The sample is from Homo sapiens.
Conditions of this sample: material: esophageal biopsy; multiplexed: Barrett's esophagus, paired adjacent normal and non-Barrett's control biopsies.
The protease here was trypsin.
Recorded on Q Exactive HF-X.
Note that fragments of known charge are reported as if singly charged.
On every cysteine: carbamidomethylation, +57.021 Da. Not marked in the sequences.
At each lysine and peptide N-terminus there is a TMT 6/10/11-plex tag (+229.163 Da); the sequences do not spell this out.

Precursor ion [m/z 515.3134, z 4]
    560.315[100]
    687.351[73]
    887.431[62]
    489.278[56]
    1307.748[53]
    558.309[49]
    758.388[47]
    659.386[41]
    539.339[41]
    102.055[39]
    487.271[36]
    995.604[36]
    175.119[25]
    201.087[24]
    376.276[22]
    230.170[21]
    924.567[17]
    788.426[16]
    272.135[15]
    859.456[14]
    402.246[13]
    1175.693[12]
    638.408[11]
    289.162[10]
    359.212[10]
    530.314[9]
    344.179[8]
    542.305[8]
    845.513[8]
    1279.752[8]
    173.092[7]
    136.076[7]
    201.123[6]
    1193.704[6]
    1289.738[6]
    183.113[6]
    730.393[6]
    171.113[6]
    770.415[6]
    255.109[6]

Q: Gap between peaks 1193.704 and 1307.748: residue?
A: Gap of 114.044 observed, consistent with residue mass 114.043 for asparagine (N).

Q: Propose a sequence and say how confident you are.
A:
1. HAEKAPTNIVYK (0.99)

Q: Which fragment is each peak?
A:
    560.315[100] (n/a)
    687.351[73] (n/a)
    887.431[62] (n/a)
    489.278[56] (n/a)
    1307.748[53] (b8)
    558.309[49] (n/a)
    758.388[47] (n/a)
    659.386[41] (n/a)
    539.339[41] (y2)
    102.055[39] (immonium E)
    487.271[36] (n/a)
    995.604[36] (b5)
    175.119[25] (n/a)
    201.087[24] (n/a)
    376.276[22] (y1)
    230.170[21] (tag ion)
    924.567[17] (b4)
    788.426[16] (n/a)
    272.135[15] (n/a)
    859.456[14] (n/a)
    402.246[13] (n/a)
    1175.693[12] (b7-H2O)
    638.408[11] (y3)
    289.162[10] (n/a)
    359.212[10] (n/a)
    530.314[9] (n/a)
    344.179[8] (n/a)
    542.305[8] (n/a)
    845.513[8] (n/a)
    1279.752[8] (a8)
    173.092[7] (n/a)
    136.076[7] (immonium Y)
    201.123[6] (n/a)
    1193.704[6] (b7)
    1289.738[6] (b8-H2O)
    183.113[6] (n/a)
    730.393[6] (n/a)
    171.113[6] (n/a)
    770.415[6] (n/a)
    255.109[6] (n/a)

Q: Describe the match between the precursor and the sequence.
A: Using the theoretical m/z of 515.3133, one obtains an error of +0.1 ppm.

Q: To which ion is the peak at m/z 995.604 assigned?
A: m/z 995.604 corresponds to b5, i.e. the first 5 residues (HAEKA), charge 1+.

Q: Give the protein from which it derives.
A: Replication protein A 32 kDa subunit (RPA2, P15927), residues 82 to 93.

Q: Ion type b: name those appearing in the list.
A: b4, b5, b7 and b8.